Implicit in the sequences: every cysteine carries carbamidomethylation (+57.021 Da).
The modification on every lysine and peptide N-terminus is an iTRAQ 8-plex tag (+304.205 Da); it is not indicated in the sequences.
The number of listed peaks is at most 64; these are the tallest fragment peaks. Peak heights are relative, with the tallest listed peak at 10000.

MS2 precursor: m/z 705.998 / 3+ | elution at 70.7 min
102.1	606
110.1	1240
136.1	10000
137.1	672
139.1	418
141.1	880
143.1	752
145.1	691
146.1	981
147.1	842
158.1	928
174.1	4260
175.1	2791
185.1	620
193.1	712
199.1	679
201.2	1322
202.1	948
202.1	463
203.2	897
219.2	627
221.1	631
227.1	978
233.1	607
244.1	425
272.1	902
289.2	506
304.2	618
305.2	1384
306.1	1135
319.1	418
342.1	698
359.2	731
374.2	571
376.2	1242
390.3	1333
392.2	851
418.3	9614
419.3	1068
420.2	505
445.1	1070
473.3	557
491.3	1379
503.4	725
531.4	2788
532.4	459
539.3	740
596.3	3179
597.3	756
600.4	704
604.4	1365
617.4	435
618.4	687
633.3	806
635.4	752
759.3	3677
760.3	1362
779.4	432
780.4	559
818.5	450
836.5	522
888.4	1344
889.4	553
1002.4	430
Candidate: unassigned
Observed mass: 2114.972 Da

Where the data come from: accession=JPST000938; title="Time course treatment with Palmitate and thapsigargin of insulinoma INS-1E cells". organism=Rattus rattus. Sample conditions: material: INS-1E insulinoma cells; strain: INS-1E. The peptides result from digestion with trypsin. Tandem mass spectra were obtained on LTQ Orbitrap Velos by means of HCD fragmentation. Expect fragment mass errors of up to 0.5 m/z.